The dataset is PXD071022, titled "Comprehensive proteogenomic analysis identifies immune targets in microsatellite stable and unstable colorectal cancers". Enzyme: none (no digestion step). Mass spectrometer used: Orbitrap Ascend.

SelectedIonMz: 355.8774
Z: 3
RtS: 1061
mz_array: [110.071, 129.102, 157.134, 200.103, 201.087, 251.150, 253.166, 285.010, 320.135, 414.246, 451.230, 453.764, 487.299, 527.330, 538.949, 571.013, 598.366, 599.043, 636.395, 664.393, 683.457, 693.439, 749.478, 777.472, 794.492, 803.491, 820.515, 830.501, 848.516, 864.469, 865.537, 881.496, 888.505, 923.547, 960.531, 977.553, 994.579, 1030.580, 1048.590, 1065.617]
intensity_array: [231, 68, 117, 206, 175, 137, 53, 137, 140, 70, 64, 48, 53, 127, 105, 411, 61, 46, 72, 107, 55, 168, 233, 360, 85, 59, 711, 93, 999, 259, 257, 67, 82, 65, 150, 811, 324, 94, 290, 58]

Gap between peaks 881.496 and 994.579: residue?
The difference is 113.083, which corresponds to leucine or isoleucine (L/I), residue mass 113.084.

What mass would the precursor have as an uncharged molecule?
1064.610 Da, the result of (m/z minus 1.00728) times 3.

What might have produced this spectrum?
ALREKLHQA (very high, 99%)

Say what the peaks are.
110.071 is immonium H, 157.134 is a2, 200.103 is y2-H2O, 201.087 is y2-NH3, 251.150 is int LH, 414.246 is int REK, 451.230 is y4-NH3, 527.330 is int LREK, 598.366 is b5, 693.439 is b6-H2O, 820.515 is a7, 830.501 is b7-H2O, 848.516 is b7, 864.469 is y7-NH3, 881.496 is y7, 977.553 is y8-NH3, 994.579 is y8, 1065.617 is parent

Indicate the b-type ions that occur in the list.
b5 and b7.

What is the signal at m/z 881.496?
m/z 881.496 is identified as y7, representing the last 7 residues (REKLHQA), charge 1+.